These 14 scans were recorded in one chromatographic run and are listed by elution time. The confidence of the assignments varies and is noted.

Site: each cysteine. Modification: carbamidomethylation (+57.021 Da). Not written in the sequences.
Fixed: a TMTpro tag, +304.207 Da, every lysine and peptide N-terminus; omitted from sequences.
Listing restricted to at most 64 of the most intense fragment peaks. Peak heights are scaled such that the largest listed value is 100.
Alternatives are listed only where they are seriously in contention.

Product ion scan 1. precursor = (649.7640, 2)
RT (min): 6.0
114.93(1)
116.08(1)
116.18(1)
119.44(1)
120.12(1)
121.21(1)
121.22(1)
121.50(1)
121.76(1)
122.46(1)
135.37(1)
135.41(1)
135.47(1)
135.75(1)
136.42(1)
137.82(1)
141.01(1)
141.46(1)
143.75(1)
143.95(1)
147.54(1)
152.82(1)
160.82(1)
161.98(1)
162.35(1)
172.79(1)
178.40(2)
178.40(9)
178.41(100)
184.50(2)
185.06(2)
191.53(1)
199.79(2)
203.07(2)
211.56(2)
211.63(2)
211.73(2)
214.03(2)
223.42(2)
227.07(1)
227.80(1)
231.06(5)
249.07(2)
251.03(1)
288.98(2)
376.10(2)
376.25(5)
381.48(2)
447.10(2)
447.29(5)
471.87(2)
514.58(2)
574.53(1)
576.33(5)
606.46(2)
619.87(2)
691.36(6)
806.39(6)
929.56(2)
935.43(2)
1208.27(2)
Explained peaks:
249.07	y2 +DD
376.25	b1 +A
447.29	b2 +A
576.33	b3 +E
691.36	b4 +D
806.39	b5 +D
935.43	b6 +E
231.06	y2-H2O
Matches:
- AAEDDEDDD, high, 99%
Elemental formula: C44[13C]7H76N10[15N]2O27

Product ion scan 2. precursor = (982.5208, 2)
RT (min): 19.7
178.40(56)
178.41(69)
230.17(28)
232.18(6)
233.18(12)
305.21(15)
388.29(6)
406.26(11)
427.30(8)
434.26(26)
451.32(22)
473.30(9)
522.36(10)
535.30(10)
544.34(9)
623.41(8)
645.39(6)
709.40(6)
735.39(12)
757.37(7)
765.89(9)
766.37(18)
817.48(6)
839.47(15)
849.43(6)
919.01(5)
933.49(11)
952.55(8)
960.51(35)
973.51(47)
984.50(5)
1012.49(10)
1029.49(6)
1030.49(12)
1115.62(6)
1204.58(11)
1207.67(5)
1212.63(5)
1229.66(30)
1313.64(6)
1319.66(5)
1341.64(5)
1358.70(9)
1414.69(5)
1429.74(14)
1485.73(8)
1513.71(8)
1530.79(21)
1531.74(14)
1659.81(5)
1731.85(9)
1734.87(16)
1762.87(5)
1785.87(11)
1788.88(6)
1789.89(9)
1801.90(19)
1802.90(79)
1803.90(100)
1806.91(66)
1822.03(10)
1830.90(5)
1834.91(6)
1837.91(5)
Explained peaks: nothing assigned
Matches: unknown

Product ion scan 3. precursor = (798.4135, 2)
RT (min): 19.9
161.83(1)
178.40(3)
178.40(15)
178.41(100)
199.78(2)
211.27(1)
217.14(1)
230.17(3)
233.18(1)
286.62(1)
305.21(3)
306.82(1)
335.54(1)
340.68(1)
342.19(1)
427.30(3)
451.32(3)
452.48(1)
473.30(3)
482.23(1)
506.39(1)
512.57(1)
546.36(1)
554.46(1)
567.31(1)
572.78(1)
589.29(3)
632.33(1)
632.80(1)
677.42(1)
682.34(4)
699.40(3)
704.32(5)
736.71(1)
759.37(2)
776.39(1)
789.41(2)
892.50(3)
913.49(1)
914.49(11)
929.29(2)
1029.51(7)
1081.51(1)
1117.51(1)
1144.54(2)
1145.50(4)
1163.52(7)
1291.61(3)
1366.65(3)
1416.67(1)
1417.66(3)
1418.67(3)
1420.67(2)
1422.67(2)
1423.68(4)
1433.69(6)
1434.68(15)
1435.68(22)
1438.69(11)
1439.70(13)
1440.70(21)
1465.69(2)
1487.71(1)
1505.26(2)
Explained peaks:
451.32	y1 +K
699.40	y3 +PE[+21.9819]
914.49	y5 +TN
1029.51	y6 +D
1144.54	y7 +D
572.78	y7++
567.31	b2 +FD
682.34	b3 +D
1145.50	b7
1117.51	a7
789.41	prec-H2O++
305.21	whole tag
Matches:
- FDDTNPEK with a sodium ion in place of a proton (+21.982 Da) (unlocalised), low, 40%

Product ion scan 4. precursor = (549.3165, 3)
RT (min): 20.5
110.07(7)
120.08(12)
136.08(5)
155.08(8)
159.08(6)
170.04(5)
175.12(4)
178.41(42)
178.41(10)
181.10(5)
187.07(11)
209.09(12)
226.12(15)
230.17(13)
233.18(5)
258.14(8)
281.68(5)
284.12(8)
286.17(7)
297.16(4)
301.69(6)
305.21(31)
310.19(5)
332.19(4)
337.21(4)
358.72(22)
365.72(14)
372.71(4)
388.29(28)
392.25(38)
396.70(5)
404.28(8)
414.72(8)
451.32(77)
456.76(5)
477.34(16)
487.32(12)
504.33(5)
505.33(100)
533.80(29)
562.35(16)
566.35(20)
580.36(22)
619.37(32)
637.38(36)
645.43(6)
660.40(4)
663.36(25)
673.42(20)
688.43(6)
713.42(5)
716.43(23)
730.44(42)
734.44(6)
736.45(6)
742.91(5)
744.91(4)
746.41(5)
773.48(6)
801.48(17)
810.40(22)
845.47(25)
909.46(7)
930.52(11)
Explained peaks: nothing assigned
Matches: unassigned

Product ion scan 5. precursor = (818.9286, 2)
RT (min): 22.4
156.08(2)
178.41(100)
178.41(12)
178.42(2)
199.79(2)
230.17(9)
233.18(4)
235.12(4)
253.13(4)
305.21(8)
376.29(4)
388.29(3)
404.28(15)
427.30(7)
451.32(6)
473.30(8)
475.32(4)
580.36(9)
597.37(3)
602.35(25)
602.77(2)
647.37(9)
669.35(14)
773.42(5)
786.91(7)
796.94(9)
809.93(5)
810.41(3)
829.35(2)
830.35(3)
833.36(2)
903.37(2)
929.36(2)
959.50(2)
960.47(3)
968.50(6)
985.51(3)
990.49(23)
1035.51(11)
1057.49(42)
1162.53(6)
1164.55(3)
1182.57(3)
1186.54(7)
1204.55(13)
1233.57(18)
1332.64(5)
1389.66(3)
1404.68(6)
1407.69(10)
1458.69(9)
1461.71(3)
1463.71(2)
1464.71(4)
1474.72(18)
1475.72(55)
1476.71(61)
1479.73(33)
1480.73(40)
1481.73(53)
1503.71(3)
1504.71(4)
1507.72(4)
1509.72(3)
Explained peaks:
451.32	y1 +K
580.36	y2 +E
990.49	y5 +CLD[+21.9819]
1162.53	y7 +GD
1233.57	y8 +A
404.28	b1 +V
475.32	b2 +A
647.37	b4 +GD
1057.49	b7 +CLD[+21.9819]
1186.54	b8 +E
376.29	a1
809.93	prec-H2O++
810.41	prec-NH3++
305.21	whole tag
Matches:
- VAGDCLDEK with a sodium ion in place of a proton (+21.982 Da); the site is not settled, fairly high, 90%

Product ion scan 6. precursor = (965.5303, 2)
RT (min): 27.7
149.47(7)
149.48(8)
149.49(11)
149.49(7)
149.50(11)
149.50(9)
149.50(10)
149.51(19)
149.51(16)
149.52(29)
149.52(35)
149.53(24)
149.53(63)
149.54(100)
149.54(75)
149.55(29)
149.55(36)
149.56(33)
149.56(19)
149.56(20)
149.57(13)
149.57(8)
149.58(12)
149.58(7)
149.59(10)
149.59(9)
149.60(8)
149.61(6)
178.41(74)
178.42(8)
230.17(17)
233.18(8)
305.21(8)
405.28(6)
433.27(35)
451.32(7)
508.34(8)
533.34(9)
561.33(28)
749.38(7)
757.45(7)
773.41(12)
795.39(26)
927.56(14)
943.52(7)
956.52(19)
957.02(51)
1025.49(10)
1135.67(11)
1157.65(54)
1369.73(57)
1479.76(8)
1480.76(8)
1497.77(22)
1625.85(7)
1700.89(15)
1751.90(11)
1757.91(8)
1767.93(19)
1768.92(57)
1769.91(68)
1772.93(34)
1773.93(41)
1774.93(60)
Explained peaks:
451.32	y1 +K
508.34	y2 +G
1157.65	y8
1369.73	y10 +PD
433.27	b1 +Q
561.33	b2 +Q
773.41	b4 +PD
1025.49	b6 +TE[+21.9819]
1480.76	y11-NH3
405.28	a1
533.34	a2
956.52	prec-H2O++
957.02	prec-NH3++
305.21	whole tag
Matches:
- QQPDTEAVLNGK + a sodium ion in place of a proton (+21.982 Da) (site open), fairly high, 90%

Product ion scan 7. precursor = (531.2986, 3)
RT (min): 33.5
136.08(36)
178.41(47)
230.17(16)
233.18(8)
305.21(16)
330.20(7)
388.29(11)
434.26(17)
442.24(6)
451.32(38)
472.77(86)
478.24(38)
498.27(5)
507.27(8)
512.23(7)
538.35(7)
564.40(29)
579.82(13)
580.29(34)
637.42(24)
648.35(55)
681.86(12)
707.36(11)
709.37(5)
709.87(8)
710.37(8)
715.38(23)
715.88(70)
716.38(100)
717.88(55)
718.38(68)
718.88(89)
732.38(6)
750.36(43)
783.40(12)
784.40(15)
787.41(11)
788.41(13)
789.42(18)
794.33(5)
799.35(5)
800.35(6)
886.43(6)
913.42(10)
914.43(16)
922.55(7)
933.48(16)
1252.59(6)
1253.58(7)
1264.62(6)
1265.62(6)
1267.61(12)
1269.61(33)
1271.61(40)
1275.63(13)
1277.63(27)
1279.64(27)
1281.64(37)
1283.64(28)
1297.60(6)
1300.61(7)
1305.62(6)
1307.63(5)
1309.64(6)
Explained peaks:
451.32	y1 +K
538.35	y2 +S
637.42	y3 +V
472.77	y6++ +GLD[+21.9819]
579.82	y8++ +VD
434.26	b1 +E
648.35	b3 +VD
305.21	whole tag
Matches:
- EVDGLDVSK and a sodium ion in place of a proton (+21.982 Da), position not fixed by the fragments, fairly high, 90%

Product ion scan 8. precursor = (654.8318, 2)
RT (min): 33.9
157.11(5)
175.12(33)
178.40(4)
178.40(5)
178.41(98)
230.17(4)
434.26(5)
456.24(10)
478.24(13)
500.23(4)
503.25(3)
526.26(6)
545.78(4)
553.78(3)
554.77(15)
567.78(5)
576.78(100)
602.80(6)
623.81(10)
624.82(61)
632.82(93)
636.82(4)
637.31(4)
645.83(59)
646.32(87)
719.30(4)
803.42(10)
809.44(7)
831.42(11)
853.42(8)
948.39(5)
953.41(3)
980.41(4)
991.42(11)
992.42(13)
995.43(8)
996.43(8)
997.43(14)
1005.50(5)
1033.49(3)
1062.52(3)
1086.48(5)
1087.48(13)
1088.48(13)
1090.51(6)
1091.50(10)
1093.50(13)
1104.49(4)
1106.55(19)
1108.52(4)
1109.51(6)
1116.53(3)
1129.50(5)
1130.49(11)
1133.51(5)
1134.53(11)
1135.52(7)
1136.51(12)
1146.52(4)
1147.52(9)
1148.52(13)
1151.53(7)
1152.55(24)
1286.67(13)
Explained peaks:
175.12	y1 +R
478.24	y4 +MAT
434.26	b1 +E
831.42	b4 +VFE[+21.9819]
1033.49	b6 +MA
157.11	y1-H2O
1116.53	b7-H2O
803.42	a4
1005.50	a6
645.83	prec-H2O++
646.32	prec-NH3++
Matches:
- EVFEMATR with a sodium ion in place of a proton (+21.982 Da); the site is not settled, low, 40%

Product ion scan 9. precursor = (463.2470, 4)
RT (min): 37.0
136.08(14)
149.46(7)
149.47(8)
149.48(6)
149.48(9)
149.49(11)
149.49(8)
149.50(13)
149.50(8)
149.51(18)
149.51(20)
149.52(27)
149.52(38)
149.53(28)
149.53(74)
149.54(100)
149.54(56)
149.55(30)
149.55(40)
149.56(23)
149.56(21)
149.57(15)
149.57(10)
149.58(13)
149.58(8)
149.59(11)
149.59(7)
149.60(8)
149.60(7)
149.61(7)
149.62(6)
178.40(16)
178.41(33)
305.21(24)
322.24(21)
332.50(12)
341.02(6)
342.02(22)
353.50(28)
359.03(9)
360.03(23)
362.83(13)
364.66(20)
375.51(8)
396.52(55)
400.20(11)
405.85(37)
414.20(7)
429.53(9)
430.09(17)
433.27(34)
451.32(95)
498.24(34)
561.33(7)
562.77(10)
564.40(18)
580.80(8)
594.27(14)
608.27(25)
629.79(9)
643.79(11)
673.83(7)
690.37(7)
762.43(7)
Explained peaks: nothing assigned
Matches: no confident match

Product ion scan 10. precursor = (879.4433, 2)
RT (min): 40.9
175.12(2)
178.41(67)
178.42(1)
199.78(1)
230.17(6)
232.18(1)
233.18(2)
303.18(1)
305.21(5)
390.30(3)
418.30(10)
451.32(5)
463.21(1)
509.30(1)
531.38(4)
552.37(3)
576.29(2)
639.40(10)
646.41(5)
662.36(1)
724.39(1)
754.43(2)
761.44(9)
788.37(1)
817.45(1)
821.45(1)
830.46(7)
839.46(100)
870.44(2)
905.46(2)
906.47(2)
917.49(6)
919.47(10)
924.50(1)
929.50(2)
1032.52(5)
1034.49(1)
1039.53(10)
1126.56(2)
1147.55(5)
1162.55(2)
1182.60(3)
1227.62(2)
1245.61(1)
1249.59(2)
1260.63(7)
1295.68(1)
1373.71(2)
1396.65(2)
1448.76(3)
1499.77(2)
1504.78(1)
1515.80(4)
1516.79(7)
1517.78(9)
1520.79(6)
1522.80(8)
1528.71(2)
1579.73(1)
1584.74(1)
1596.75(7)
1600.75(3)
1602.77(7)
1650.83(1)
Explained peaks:
175.12	y1 +R
303.18	y2 +Q
463.21	y3 +C
576.29	y4 +I
919.47	y7 +LTE
1034.49	y8 +D
1162.55	y10 +GA
1249.59	y11 +S
1396.65	y12 +F
509.30	b2 +GF
724.39	b5 +SGA
1182.60	b9
1295.68	b10 +I
788.37	y6-H2O
870.44	prec-H2O++
305.21	whole tag
Matches:
- GFSGADLTEICQR, fairly high, 90%
Elemental formula: C68[13C]7H121N19[15N]2O25S

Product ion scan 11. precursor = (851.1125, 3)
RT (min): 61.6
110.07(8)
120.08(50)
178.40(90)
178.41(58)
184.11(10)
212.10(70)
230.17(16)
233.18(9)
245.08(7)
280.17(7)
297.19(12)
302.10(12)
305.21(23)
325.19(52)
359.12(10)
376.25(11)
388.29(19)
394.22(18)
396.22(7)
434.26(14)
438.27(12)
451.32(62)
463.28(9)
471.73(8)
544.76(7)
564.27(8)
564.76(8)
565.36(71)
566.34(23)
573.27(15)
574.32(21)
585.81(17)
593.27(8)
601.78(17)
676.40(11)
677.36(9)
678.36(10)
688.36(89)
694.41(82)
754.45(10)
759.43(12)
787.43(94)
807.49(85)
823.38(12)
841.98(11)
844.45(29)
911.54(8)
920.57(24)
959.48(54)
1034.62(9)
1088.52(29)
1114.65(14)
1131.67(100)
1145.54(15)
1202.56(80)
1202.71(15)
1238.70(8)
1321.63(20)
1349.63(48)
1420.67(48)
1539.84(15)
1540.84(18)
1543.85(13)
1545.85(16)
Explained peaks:
451.32	y1 +K
565.36	y2 +N
694.41	y3 +E
807.49	y4 +L
920.57	y5 +I
1034.62	y6 +N
1131.67	y7 +P
566.34	y7++
1202.71	y8 +A
574.32	b3 +DAT[-18.0106]
688.36	b4 +N
787.43	b5 +V
844.45	b6 +G
959.48	b7 +D
1088.52	b8 +E
1145.54	b9 +G
1202.56	b10 +G
1349.63	b11 +F
1420.67	b12 +A
676.40	y3-H2O
1114.65	y7-NH3
463.28	a2
759.43	a5
1321.63	a11
184.11	int. PN-CO
212.10	int. PN
245.08	int. DE
302.10	int. GDE
325.19	int. PNI
359.12	int. GDEG
396.22	int. APNI
438.27	int. PNIL
120.08	F immonium
305.21	whole tag
Matches:
- DAT[-18.0106]NVGDEGGFAPNILENK, low, 55%
- D[-18.0106]ATNVGDEGGFAPNILENK, very low, 30%
Same sequence; the site is what is uncertain.

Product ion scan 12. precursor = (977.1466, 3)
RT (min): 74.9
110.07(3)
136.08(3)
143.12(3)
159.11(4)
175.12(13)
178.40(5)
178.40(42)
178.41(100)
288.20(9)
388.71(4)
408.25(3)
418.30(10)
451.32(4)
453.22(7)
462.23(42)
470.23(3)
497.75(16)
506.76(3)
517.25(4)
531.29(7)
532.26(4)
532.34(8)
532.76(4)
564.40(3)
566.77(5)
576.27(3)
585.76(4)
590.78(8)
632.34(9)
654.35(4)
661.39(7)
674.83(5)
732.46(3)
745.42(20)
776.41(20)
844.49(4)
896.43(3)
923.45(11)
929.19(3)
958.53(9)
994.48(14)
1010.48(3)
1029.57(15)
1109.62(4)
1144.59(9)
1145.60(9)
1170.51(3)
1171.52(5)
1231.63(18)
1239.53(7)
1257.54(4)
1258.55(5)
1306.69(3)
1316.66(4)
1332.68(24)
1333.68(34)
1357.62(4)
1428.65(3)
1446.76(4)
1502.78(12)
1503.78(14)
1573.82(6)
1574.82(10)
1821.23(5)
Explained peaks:
175.12	y1 +R
288.20	y2 +L
531.29	y4 +NE
632.34	y5 +T
745.42	y6 +L
844.49	y7 +V
958.53	y8 +N
1029.57	y9 +A
1144.59	y10 +D
1231.63	y11 +S
1332.68	y12 +T
1502.78	y14 +GI
1573.82	y15 +A
418.30	b1 +L
532.34	b2 +N
661.39	b3 +E
776.41	b4 +D
1010.48	b6 +M[+31.9898]A
1170.51	b7 +C
1257.54	b8 +S
1239.53	b8-H2O
1145.60	y10 isotope
1258.55	b8 isotope
1333.68	y12 isotope
1503.78	y14 isotope
1574.82	y15 isotope
Matches:
- LNEDM[+31.9898]ACSVAGITSDANVLTNELR, fairly high, 90%
Elemental formula: C113[13C]7H202N32[15N]2O46S2

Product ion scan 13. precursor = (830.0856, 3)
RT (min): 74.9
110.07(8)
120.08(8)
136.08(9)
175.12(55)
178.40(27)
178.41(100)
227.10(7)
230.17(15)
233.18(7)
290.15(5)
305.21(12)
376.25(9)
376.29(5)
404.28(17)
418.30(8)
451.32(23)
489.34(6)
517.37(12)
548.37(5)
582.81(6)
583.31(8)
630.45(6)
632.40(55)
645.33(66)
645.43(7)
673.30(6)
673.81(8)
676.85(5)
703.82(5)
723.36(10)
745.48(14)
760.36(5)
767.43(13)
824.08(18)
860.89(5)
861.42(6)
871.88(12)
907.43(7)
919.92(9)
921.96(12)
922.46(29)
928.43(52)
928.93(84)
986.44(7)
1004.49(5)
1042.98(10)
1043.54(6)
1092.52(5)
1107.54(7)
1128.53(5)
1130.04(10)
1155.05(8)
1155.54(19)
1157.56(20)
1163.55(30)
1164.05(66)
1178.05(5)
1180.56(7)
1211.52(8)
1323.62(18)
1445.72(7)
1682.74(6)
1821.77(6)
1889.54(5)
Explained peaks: nothing assigned
Matches: none found

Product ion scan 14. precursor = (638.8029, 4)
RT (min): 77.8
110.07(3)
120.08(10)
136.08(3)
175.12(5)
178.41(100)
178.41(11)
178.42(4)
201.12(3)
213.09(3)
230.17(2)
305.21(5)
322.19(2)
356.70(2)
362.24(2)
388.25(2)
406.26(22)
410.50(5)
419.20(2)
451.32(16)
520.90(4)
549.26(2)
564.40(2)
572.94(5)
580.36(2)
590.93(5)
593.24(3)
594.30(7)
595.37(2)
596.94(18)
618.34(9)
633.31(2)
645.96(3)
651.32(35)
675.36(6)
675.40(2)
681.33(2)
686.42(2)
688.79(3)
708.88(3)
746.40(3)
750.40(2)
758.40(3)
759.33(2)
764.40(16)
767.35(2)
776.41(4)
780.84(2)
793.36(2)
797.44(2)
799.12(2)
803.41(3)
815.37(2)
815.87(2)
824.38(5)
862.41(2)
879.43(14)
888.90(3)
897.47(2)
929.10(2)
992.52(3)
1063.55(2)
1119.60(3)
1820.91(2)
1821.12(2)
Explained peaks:
175.12	y1 +R
322.19	y2 +F
594.30	y5 +GTN
651.32	y6 +G
764.40	y7 +L
879.43	y8 +D
992.52	y9 +L
1063.55	y10 +A
767.35	y14++
824.38	y15++ +N
888.90	y16++ +E
406.26	b1 +T
618.34	b3 +PD
675.36	b4 +G
776.41	b5 +T
419.20	y3-NH3
633.31	y6-H2O
746.40	y7-H2O
862.41	y8-NH3
815.37	y15-H2O++
815.87	y15-NH3++
758.40	b5-H2O
120.08	F immonium
305.21	whole tag
Matches:
- TPDGTENGDFLALDLGGTNFR + a calcium ion in place of two protons (+37.947 Da) (site open), fairly high, 90%

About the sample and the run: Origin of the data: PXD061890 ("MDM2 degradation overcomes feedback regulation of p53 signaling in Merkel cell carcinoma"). Biological source: Homo sapiens. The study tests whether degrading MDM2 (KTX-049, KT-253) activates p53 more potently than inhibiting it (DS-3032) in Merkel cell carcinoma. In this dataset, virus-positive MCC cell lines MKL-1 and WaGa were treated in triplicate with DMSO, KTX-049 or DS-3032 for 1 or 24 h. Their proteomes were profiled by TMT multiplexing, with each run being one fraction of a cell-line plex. Digested with trypsin. How were the spectra acquired? On Orbitrap Fusion Lumos, using HCD.